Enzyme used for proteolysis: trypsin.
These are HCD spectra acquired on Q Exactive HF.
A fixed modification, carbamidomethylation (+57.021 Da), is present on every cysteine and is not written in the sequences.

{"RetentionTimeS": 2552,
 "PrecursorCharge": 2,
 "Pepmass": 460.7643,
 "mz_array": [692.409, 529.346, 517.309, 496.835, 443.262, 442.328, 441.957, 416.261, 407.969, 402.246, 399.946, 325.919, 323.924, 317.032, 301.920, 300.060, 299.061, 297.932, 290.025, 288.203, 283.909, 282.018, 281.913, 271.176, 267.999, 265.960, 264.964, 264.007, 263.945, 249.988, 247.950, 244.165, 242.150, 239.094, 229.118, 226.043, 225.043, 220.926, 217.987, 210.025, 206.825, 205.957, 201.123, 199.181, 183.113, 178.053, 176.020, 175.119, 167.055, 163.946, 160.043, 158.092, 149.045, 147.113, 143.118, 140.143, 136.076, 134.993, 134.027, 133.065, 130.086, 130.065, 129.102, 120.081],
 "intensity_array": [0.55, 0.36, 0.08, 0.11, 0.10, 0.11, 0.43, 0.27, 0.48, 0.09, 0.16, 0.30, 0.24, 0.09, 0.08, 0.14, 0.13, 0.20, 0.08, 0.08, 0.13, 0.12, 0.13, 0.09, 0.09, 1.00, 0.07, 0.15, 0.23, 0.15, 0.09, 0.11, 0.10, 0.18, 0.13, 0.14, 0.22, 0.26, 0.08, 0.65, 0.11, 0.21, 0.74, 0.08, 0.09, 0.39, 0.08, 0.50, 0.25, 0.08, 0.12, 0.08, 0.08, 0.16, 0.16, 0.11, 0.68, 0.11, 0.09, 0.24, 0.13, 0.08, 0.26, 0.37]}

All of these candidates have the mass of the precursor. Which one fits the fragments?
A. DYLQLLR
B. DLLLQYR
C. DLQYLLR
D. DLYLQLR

Answer: D
Matched b and y ions: 3 for A, 3 for B, 4 for C and 6 for D.

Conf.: confident
Fragment matches: Y immonium at 136.076; y1-NH3 at 158.092; y1 at 175.119; a2 at 201.123; b2 at 229.118; y2-NH3 at 271.176; y2 at 288.203; y3 at 416.261; y4 at 529.346; y5 at 692.409